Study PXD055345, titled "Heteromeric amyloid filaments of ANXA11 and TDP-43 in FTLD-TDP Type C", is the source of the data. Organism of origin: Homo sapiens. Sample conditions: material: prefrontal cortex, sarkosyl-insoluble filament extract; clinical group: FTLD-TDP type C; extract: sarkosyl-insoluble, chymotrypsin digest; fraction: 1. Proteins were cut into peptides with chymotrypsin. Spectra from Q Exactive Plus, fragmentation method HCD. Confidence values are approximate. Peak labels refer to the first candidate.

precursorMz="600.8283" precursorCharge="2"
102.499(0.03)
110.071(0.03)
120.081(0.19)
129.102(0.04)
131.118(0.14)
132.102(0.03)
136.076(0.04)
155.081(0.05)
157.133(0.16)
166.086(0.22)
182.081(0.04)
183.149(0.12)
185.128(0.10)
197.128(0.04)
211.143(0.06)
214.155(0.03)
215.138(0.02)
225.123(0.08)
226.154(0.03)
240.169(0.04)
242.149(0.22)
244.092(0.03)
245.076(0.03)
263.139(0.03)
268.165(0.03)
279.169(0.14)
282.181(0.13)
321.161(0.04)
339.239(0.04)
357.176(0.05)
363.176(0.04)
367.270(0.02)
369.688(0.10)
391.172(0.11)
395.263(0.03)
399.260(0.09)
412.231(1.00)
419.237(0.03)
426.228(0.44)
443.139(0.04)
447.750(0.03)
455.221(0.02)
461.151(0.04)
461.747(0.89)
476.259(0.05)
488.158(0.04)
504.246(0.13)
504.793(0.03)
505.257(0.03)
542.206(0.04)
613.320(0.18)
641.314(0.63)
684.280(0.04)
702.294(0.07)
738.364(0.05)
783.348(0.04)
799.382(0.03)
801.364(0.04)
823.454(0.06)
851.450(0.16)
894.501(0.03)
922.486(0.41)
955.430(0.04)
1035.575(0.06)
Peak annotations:
imm. H 110.071
imm. F 120.081
a2 155.081
internal IA-CO 157.133
y1 166.086
internal PI-CO 183.149
internal IA 185.128
internal PI 211.143
y2 279.169
internal PIA 282.181
b6^2 321.161
a4 363.176
b7^2 369.688
b4 391.172
internal PIAI 395.263
internal HPIA 419.237
b8^2 426.228
b9^2 461.747
a6 613.320
b6 641.314
b7 738.364
a8 823.454
b8 851.450
b9 922.486
b10 1035.575
Best candidate: [-17.0265]-QAAHLHPIAIF
Probability: 99%
Modifications: cyclisation to pyroglutamate on the N-terminus
Molecular formula: C58H85N15O13
Calculated monoisotopic mass: 1199.6451 Da
Error: -2.6 ppm
Backbone bonds with an ion: 6 of 10
Protein match: Disks large homolog 4 (DLG4, P78352)
Residues: 639-649
Organism: Homo sapiens
Order not fixed by the main ion series: Q1-H4, L5-H6